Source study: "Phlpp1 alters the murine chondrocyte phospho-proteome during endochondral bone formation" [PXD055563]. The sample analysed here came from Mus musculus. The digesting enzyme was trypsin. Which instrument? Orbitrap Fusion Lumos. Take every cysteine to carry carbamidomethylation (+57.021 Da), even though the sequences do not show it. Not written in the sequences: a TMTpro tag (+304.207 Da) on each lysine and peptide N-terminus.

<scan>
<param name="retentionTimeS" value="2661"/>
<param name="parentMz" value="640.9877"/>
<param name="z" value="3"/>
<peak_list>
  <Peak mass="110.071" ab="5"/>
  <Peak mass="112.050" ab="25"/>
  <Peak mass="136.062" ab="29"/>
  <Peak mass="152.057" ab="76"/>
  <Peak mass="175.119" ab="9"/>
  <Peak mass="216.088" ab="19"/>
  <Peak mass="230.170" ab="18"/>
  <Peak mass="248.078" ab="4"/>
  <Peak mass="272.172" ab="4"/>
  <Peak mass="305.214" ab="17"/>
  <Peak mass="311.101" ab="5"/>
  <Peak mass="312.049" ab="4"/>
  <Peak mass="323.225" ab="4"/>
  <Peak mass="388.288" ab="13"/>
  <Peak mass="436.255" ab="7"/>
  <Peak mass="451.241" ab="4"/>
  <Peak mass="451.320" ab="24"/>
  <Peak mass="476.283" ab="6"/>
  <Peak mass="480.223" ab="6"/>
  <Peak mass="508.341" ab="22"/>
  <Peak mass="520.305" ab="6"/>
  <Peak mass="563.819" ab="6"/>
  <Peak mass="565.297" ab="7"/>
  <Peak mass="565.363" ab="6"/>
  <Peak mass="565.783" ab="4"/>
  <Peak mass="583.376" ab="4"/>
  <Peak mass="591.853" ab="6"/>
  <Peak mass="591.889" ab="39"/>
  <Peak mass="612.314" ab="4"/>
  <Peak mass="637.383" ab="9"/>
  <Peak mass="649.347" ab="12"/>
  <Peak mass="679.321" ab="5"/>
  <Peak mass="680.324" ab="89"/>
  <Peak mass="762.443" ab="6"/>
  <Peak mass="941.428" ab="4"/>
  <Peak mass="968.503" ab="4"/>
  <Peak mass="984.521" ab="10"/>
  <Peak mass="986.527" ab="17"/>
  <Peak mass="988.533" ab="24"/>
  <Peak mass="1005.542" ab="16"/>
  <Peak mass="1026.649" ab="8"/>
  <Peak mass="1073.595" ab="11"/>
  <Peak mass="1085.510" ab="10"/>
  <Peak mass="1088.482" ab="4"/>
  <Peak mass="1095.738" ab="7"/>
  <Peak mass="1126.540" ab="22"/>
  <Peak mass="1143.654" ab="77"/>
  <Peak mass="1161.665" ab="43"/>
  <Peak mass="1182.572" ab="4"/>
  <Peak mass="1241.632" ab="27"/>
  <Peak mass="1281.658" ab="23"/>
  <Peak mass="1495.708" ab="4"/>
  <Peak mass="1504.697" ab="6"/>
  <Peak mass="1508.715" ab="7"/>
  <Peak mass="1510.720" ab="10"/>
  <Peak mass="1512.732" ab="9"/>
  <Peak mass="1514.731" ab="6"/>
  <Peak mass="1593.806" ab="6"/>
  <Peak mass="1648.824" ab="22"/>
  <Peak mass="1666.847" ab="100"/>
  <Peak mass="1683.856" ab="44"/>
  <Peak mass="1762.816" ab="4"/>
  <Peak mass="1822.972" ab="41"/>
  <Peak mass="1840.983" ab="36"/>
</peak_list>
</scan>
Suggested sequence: MEDPQRS(ph)QNK
Match probability: 99%
Mods: phosphorylation on S7
Molecular formula: C64[13C]14H132N19[15N]4O28PS
Calculated monoisotopic mass: 1919.9422 Da
Precursor mass error: -0.5 ppm
Explained intensity: 24%
Bonds covered: 5 of 9
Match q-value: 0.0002
Source protein: Ephexin-1 (Ngef, Q8CHT1)
Residues: 690-699
Neutral mass: 1919.941 Da
Order taken from the database: P4-Q8
Interpreted peaks: tag ion = 305.214, b1 = 436.255, y1 = 451.320, b2 = 565.297, y2 = 565.363, b7-H3PO4^2 = 565.783, y7-H2O^2 = 612.314, b3 = 680.324, y4-H3PO4 = 762.443, y7-H3PO4 = 1143.654, y7 = 1241.632